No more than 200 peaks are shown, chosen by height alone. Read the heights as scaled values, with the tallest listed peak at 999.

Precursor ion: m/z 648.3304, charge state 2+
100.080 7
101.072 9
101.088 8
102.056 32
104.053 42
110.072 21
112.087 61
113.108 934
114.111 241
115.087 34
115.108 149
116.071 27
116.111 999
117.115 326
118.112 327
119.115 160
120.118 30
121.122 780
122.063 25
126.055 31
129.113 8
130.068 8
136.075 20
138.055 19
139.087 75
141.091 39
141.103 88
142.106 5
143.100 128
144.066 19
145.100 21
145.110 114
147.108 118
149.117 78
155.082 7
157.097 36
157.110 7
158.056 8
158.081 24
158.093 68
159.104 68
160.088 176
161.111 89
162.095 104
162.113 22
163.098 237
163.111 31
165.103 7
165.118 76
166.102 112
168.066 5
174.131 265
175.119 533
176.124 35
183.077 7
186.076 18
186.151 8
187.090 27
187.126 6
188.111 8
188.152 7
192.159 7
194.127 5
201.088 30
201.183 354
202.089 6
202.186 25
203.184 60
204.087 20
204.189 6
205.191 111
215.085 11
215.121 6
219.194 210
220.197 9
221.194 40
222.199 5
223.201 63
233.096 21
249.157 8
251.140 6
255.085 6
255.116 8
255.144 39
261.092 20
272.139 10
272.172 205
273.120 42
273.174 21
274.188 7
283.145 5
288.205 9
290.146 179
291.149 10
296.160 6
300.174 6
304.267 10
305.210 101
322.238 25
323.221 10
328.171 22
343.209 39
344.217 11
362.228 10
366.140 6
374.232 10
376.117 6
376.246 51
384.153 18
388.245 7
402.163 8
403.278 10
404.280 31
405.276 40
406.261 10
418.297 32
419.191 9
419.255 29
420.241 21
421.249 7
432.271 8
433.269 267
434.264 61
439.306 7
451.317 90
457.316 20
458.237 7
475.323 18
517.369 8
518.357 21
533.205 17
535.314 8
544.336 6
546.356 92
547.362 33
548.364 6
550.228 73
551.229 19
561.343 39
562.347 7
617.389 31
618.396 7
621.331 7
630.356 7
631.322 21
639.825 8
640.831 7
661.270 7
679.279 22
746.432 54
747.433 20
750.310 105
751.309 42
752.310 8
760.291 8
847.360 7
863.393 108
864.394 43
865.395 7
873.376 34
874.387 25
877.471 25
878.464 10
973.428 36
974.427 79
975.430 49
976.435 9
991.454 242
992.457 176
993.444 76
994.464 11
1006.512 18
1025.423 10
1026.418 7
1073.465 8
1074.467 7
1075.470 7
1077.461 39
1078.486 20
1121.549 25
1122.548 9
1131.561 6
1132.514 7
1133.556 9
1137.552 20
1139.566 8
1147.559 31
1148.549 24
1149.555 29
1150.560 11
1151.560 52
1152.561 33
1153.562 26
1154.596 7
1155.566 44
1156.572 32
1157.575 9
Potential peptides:
1. (itraq8)-QIAEMEDR, probability 99%
Modified residues: an iTRAQ 8-plex tag on the N-terminus | Formula: C46[13C]7H90N15[15N]O19S | Matched intensity: 52% | Bond coverage: 7 of 7 | Source protein: Neuronal intermediate filament family member 1 (A0A3Q1FXX1) | Protein positions: 338-345 | Protein's organism: Acanthochromis polyacanthus | Stretches of unproven order: none
Peaks accounted for:
tag reporter 116.111
tag reporter 113.108
tag reporter 121.122
y1 175.119
tag reporter 118.112
tag reporter 117.115
b1 433.269
tag reporter 114.111
y2 290.146
tag reporter 119.115
tag reporter 115.108
y7 863.393
y6 750.310
b2 546.356
y4 550.228
y1-17 158.093
imm(R-17) 112.087
b4 746.432
y7 isotope 864.394
y6 isotope 751.309
imm(M) 104.053
y2-17 273.120
a1 405.276
y1 isotope 176.124
b2 isotope 547.362
imm(E) 102.056
b3 617.389
tag reporter 120.118
b5 877.471
b7 1121.549
y5 679.279
a2 518.357
b4 isotope 747.433
y4 isotope 551.229
b6 1006.512
y4-17 533.205
y2 isotope 291.149
y2-18 272.139
imm(Q) 101.072
b7 isotope 1122.548
y3 419.191
precursor-17^2 639.825
y3-17 402.163
imm(R) 129.113
y6 2nd isotope 752.310
b3 isotope 618.396
y1-18 157.110
y7 2nd isotope 865.395
y5-18 661.270
internal MED 376.117
b2 2nd isotope 548.364

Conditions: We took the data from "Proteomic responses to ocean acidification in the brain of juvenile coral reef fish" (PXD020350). Derived from Acanthochromis polyacanthus. The study examines how elevated CO2 (short-term, long-term developmental and inter-generational exposure) affects the brain proteome of 5-week-old juvenile spiny damselfish whose parents were either behaviourally sensitive or tolerant to elevated CO2. Pools of three brains per treatment and parental phenotype were labelled with iTRAQ 8-plex, giving two experiments (two family lines) each mixing four CO2 treatments for two parental phenotypes. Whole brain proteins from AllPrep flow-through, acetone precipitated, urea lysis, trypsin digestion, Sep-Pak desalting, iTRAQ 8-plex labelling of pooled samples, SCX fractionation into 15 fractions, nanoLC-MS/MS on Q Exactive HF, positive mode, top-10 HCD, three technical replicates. Sample details: material: whole brain; time: juvenile, 5 weeks old; extract: protein, tryptic peptides, SCX fractionated; mixed channels: control and elevated CO2 (short-term, long-term, inter-generational) for sensitive and tolerant parental phenotypes. Proteins were cut into peptides with trypsin. Acquired on Q Exactive HF.